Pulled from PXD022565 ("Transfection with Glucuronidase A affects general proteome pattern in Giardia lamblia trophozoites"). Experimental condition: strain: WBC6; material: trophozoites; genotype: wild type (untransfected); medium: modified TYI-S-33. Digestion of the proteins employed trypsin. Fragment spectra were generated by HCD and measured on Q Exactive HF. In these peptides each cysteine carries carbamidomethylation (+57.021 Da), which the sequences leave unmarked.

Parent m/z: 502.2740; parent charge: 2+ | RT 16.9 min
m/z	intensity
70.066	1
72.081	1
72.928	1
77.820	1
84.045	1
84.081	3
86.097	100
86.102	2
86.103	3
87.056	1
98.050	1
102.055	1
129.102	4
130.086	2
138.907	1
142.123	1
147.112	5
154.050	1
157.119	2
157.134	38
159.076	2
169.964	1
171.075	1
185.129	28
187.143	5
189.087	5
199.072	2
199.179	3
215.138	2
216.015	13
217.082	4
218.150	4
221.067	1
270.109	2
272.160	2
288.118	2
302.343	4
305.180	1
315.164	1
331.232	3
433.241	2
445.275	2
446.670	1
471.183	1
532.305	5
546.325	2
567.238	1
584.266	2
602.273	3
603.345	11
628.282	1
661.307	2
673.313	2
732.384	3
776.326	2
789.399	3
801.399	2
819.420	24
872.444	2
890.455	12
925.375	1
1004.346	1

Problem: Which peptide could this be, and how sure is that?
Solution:
1. IASEASNLAK	0.99

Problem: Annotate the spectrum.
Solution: immonium E-H2O (84.045) | immonium K-NH3 (84.081) | immonium L/I (86.097) | immonium N (87.056) | immonium E (102.055) | y1-H2O (129.102) | y1-NH3 (130.086) | y1 (147.112) | a2 (157.134) | int(AS) (159.076) | b2 (185.129) | int(SE-CO) (189.087) | int(SE-H2O) (199.072) | int(SE) (217.082) | y2 (218.150) | int(ASE-H2O) (270.109) | b3 (272.160) | int(ASE) (288.118) | int(SNL) (315.164) | y3 (331.232) | y4 (445.275) | y5 (532.305) | y6 (603.345) | b7 (673.313) | y7 (732.384) | y8 (819.420) | y9-H2O (872.444) | y9 (890.455)

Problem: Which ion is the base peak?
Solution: m/z 86.097 corresponds to immonium L/I, i.e. the immonium ion of leucine or isoleucine.

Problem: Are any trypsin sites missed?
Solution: Count: 0.